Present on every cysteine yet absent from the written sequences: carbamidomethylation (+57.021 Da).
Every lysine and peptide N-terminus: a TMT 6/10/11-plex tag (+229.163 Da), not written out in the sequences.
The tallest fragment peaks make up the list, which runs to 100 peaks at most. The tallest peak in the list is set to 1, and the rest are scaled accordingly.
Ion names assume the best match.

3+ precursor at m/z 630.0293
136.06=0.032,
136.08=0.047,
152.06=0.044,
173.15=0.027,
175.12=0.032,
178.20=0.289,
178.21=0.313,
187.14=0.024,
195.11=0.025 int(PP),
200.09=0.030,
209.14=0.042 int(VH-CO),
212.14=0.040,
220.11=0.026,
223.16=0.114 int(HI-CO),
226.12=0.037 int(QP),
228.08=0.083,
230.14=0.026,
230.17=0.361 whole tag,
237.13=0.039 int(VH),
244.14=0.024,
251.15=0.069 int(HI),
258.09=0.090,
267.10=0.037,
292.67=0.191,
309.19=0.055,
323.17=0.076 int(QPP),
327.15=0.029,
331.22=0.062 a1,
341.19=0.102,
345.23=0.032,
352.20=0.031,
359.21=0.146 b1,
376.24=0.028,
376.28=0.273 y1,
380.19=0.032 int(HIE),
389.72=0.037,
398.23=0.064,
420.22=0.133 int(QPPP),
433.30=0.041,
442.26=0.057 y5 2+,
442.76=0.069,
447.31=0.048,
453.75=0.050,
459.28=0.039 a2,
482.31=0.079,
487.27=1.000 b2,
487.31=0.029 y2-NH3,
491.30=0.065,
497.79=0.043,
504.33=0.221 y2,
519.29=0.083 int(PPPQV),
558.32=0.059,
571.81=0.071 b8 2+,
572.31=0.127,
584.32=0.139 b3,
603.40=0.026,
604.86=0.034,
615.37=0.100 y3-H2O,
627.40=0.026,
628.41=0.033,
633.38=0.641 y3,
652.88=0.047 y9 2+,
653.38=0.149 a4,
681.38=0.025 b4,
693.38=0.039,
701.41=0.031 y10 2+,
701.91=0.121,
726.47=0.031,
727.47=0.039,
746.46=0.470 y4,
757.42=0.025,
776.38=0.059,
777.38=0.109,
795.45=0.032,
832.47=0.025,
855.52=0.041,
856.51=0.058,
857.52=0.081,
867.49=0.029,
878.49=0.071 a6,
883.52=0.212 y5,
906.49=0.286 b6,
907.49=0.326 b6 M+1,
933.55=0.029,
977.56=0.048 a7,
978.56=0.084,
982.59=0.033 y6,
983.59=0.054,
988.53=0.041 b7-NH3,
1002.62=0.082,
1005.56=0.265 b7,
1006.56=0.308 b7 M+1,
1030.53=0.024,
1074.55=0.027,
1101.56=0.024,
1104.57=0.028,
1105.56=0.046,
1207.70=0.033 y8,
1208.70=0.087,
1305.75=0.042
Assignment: EQPPPQVHIEQK [high, 99%]
Theoretical neutral mass: 1887.0620 Da | Explained intensity: 63% | Backbone bonds with an ion: 10 of 11 | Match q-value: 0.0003 | Order taken from the database: P5-Q6

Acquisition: Species of origin: Mus musculus. Recorded for this sample: run type: fraction series; material: liver; genotype: Hlcs floxed; time: 24 h fasted; tmt mix: eGFP-injected control and iCre-injected Hlcs liver knockout; fraction: 18. The digest was prepared with trypsin. Instrument: Orbitrap Fusion Lumos; fragmentation: HCD.